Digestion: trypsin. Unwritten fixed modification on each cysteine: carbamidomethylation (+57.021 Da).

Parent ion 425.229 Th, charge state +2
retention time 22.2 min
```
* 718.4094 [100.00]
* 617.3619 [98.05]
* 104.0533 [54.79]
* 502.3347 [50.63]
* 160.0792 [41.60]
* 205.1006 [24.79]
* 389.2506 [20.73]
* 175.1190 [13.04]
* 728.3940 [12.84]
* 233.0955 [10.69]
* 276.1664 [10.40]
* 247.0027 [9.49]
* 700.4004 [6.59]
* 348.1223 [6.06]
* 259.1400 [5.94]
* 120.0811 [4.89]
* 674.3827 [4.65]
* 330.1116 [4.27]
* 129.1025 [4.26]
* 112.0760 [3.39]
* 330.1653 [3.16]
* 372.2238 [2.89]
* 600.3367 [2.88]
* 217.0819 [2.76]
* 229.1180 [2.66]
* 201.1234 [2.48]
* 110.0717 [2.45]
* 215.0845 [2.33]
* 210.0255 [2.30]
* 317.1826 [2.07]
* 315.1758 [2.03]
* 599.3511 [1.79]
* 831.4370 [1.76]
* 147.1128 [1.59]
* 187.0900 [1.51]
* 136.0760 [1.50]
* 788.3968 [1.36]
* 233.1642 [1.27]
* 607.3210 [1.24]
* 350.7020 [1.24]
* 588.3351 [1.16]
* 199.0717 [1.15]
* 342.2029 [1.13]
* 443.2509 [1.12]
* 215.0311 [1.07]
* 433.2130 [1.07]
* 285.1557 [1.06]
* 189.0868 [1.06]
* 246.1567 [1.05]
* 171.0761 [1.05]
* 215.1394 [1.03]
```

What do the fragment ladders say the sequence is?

For precursor m/z 425.229 and charge 2+: neutral mass 848.443 Da.

Starting from water plus a proton (19.018), the y series reads from the C-terminus:
y1 175.1190: +156.1012 = R
y2 276.1664: +101.0474 = T
y3 389.2506: +113.0842 = L/I
y4 502.3347: +113.0841 = L/I
y5 617.3619: +115.0272 = D
y6 718.4094: +101.0475 = T
How far from the last y ion to MH+? 131.04 = M

Reading from the N-terminal end, the b series starts at a proton (1.007):
b2 233.0955: +232.0882 = a gap (could be M + T, in either order)
b3 348.1223: +115.0268 = D

The matching peptide is MTDLLTR; 848.443 Da is its calculated mass. Telling L from I takes more than these masses.

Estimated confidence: 99%
Peak labels: M immonium (104.0533), y1 (175.1190), int TD-CO (189.0868), int TD-H2O (199.0717), int DL-CO (201.1234), a2 (205.1006), b2-H2O (215.0845), int LT (215.1394), int TD (217.0819), int DL (229.1180), b2 (233.0955), y2-NH3 (259.1400), y2 (276.1664), b3-H2O (330.1116), int TDL (330.1653), int DLL (342.2029), b3 (348.1223), y6-H2O^2+ (350.7020), y3-NH3 (372.2238), y3 (389.2506), int TDLL (443.2509), y4 (502.3347), y5-H2O (599.3511), y5-NH3 (600.3367), y5 (617.3619), y6-H2O (700.4004), y6 (718.4094)